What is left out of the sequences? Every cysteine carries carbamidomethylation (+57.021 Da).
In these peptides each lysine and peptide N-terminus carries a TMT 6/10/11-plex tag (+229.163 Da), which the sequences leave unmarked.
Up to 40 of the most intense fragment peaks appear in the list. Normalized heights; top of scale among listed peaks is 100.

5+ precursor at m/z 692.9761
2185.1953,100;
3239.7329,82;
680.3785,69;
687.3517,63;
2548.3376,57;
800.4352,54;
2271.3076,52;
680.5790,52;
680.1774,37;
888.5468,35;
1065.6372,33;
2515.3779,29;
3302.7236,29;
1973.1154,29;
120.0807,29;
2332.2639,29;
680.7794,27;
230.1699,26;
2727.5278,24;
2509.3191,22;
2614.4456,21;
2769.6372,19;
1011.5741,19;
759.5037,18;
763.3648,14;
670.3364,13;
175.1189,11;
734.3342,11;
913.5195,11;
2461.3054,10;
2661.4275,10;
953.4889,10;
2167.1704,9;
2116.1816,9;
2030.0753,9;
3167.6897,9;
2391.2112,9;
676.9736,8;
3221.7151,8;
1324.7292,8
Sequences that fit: {"INDDLISEFPDKFGSCVPHTTRPK": 0.90}
Elemental formula: C146[13C]12H249N36[15N]3O45S
Precursor error: +0.3 ppm
Intensity explained: 42%
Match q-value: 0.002
Matched peaks:
1065.6372: y7
1324.7292: y9
1973.1154: y13
2185.1953: y15
2332.2639: y16
2461.3054: y17
2548.3376: y18
2661.4275: y19
687.3517: b4
800.4352: b5
913.5195: b6
2167.1704: y15-H2O
120.0807: imm. F
230.1699: whole tag

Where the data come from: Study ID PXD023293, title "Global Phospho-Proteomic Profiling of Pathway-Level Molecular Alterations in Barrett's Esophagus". Sample source (organism): Homo sapiens. Recorded for this sample: material: esophageal biopsy; multiplexed: Barrett's esophagus, paired adjacent normal and non-Barrett's control biopsies. Digestion enzyme: trypsin. The instrument was Q Exactive HF-X. Fragments with a clear isotope pattern were recalculated as singly charged ions.